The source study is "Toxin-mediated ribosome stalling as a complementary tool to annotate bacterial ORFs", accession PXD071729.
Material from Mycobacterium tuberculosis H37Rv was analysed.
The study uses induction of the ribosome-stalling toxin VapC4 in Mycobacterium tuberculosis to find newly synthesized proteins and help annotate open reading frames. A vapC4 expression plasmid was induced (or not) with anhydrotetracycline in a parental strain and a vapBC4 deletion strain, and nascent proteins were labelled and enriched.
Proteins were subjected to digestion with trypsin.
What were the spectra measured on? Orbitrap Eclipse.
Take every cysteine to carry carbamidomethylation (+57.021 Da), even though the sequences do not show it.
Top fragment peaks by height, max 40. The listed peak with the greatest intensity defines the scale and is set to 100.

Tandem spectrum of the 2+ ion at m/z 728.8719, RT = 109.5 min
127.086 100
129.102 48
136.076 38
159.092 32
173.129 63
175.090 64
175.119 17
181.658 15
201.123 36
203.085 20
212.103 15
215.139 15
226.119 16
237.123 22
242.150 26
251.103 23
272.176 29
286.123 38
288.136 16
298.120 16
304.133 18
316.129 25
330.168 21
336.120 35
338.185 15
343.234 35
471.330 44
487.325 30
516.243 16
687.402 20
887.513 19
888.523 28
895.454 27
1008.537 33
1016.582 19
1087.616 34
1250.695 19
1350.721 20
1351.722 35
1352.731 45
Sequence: DYGIIDTVLEYR (prob. 0.90)
PTMs: none
Calculated mass: 1455.7246 Da
Precursor error: +3.2 ppm
Share of listed intensity explained: 16%
Bond coverage: 5 of 11
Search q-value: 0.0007
Protein match: ATP-dependent Clp protease proteolytic subunit 2 (clpP2, P9WPC3)
Residues: 196-207
Measured neutral mass: 1455.729 Da
Fragment annotation: 136.076 = Imm-Y | 175.119 = y1 | 251.103 = a2 | 336.120 = b3 | 338.185 = y2 | 895.454 = y7 | 1008.537 = y8
Apparently also in the isolation window: AMTVEWITYAQSLTDKPVK/3 at m/z 727.72, with 203.085 = b2 | 304.133 = b3 | 343.234 = y3 | 471.330 = y4 | 687.402 = y6 | 1350.721 = y12